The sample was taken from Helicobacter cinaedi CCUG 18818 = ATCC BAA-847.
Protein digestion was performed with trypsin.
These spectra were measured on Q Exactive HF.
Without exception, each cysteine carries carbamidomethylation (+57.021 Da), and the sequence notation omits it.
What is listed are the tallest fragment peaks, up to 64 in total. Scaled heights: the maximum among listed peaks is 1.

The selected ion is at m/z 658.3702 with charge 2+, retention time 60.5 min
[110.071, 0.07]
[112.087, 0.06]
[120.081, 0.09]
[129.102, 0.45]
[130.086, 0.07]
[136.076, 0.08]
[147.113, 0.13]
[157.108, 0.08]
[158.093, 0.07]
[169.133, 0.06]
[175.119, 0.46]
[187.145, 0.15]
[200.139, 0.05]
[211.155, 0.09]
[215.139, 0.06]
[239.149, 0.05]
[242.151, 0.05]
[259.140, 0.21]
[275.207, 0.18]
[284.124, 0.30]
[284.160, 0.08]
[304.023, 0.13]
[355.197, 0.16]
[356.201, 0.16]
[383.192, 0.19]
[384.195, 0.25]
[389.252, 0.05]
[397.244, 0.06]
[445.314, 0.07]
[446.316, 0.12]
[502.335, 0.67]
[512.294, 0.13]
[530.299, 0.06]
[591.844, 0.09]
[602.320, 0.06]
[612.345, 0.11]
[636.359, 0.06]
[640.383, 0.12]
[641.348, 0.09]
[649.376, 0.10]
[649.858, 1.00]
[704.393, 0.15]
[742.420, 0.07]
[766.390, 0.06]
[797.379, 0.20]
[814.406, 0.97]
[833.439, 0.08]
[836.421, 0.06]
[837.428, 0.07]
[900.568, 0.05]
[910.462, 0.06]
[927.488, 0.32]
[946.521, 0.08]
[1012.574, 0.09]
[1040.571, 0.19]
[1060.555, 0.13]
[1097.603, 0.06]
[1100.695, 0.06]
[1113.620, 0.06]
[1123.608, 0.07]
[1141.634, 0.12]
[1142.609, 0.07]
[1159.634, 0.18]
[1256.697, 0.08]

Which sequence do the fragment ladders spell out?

The neutral mass calculated from the precursor m/z 658.3702 and charge 2+ is 1314.726 Da.

y series, read from the C-terminus, beginning at water plus a proton (19.018):
y1 175.119: +156.101 = R
y3 389.252: +214.133 = tentatively L/I + T, order unknown
y4 502.335: +113.083 = L/I
y6 704.393: +202.058 = tentatively A + M, or D + S, order unknown
y7 833.439: +129.046 = E
y8 946.521: +113.082 = L/I
y9 1060.555: +114.034 = N
y10 1159.634: +99.079 = V
Delta (MH+ - last y): 156.10 = R

For the b series, read from the N-terminus and start from a proton (1.007):
b ion 612.345: +611.338 = a stretch that the mass alone does not identify
b ion 814.406: +202.061 = tentatively A + M, or D + S, order unknown
b ion 927.488: +113.082 = L/I
b ion 1040.571: +113.083 = L/I
b ion 1141.634: +101.063 = T
Last b -> MH+ - H2O (whole peptide): 156.09 = R

Sequence with mass gaps: RVNLE<202.061>LLTR. I and L are not distinguished.

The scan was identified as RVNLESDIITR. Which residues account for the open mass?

SD accounts for the 202.061 gap (calc. 202.059).
Calculated mass 1314.726 Da; observed 1314.726 Da.

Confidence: confident
Assigned peaks:
649.858,prec-NH3 2+
814.406,b7
502.335,y4
175.119,y1
927.488,b8
259.140,y2-NH3
797.379,b7-NH3
1040.571,b9
1159.634,y10
187.145,int IT-CO
704.393,y6
1060.555,y9
1141.634,b10
612.345,b5
1012.574,a9
833.439,y7
157.108,y1-H2O
946.521,y8
158.093,y1-NH3
1142.609,y10-NH3
1123.608,b10-H2O
215.139,int IT
1113.620,a10
112.087,immonium R-NH3
910.462,b8-NH3
239.149,b2-NH3
389.252,y3